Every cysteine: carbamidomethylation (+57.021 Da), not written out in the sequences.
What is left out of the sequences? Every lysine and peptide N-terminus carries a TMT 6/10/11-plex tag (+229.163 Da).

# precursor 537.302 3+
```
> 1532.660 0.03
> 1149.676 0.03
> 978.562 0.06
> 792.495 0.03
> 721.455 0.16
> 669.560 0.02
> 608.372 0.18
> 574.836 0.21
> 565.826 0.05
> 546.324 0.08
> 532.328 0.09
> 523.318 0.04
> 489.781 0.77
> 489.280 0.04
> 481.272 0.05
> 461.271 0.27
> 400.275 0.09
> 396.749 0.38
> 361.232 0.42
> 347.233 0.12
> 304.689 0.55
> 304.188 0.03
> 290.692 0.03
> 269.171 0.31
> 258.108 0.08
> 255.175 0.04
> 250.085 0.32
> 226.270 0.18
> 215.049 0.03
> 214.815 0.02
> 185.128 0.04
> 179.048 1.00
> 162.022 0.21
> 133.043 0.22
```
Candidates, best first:
1. VAHALAEGLGVIAC | very strong
Backbone bonds with an ion: 11 of 13; Specificity: one end was not made by the enzyme
Annotated peaks: y1 = 179.048, b8(2+) = 489.781, b4(2+) = 304.689, b5(2+) = 361.232, b6(2+) = 396.749, y2 = 250.085, b3(2+) = 269.171, b7(2+) = 461.271, C(cam) immonium = 133.043, b10(2+) = 574.836, b4 = 608.372, b5 = 721.455, b2 = 400.275, b9(2+) = 546.324, internal AEG = 258.108, b8 = 978.562, b10-H2O(2+) = 565.826, internal AL = 185.128, b6 = 792.495

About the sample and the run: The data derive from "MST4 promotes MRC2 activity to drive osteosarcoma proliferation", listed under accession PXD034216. The sample was taken from Homo sapiens. Recorded for this sample: strain: SaOS-2; material: osteosarcoma cells; tmt mix: MST4 overexpression and empty vector control, three replicates each. Protease for the digest: trypsin. Fragmentation was carried out by HCD, with Orbitrap Fusion as the instrument.